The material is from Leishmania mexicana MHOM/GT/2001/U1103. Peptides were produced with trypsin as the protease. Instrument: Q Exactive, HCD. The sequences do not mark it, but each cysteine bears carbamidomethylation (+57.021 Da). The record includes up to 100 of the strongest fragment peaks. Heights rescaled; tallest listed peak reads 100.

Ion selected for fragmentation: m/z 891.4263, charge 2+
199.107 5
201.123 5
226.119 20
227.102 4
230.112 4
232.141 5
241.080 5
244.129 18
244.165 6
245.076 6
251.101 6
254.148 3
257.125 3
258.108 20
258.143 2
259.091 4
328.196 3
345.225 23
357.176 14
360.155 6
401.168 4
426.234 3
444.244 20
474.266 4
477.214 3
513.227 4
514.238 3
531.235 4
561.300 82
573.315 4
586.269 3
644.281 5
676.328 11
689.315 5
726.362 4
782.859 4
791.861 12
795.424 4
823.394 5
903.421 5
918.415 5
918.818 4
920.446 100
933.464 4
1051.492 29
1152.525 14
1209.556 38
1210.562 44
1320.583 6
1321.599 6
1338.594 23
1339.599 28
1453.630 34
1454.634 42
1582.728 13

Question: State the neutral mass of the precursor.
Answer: Multiplying (m/z − 1.00728) by 2 gives a neutral mass of 1780.838 Da.

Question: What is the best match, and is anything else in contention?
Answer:
1) SIKDEGTMPFDSELGR: secure

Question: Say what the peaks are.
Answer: b_2 (201.123), y_2 (232.141), int KD (244.129), int DE (245.076), y_3-NH3 (328.196), y_3 (345.225), int PFD (360.155), b_4-H2O (426.234), b_4 (444.244), y_4 (474.266), int TMPF (477.214), y_5 (561.300), y_6 (676.328), int PFDSEL (689.315), y_14-NH3++ (782.859), y_7 (823.394), y_8-NH3 (903.421), y_8 (920.446), y_9 (1051.492), y_10 (1152.525), y_11 (1209.556), y_11 isotope (1210.562), y_12-H2O (1320.583), y_12 (1338.594), y_12 isotope (1339.599), y_13 (1453.630), y_13 isotope (1454.634)

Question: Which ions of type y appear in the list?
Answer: y2, y3, y4, y5, y6, y7, y8, y9, y10, y11, y12 and y13.

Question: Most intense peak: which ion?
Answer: m/z 920.446: y_8, the last 8 residues (PFDSELGR), charge 1+.

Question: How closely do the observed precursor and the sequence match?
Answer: The calculated m/z is 891.4224, so the error is +4.4 ppm.